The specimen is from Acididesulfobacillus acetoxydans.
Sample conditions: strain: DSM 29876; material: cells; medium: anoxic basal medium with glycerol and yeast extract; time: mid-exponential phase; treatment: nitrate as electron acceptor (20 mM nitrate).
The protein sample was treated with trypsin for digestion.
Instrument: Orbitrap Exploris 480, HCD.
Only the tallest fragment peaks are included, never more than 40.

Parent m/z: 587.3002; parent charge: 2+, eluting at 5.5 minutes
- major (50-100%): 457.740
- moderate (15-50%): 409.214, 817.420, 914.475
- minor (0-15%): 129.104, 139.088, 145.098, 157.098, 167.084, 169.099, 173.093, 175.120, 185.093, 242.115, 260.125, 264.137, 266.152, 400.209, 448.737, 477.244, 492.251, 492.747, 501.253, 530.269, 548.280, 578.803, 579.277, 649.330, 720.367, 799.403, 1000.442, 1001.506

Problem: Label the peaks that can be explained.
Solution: y1 +R 175.120 | y5 477.244 | y6 +A 548.280 | y7 +T 649.330 | y8 +A 720.367 | y9 +P 817.420 | y9^2 409.214 | y10 +P 914.475 | y10^2 457.740 | y11 +S 1001.506 | y11^2 501.253 | b2 +TA 173.093 | b3 +S 260.125 | y6-H2O 530.269 | y9-H2O 799.403 | y9-H2O^2 400.209 | y10-H2O^2 448.737 | y11-H2O^2 492.251 | y11-NH3^2 492.747 | b3-H2O 242.115 | a2 145.098 | int. SP-CO 157.098 | int. SP-H2O 167.084 | int. PA 169.099 | int. SP 185.093 | int. PPA 266.152

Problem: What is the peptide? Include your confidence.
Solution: TASPPATAGSGTR
Confidence: confident

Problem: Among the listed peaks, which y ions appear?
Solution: y1, y5, y6, y7, y8, y9, y10 and y11.

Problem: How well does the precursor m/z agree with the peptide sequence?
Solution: Theoretical m/z 587.2966; mass error +6.2 ppm.

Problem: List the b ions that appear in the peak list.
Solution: b2 and b3.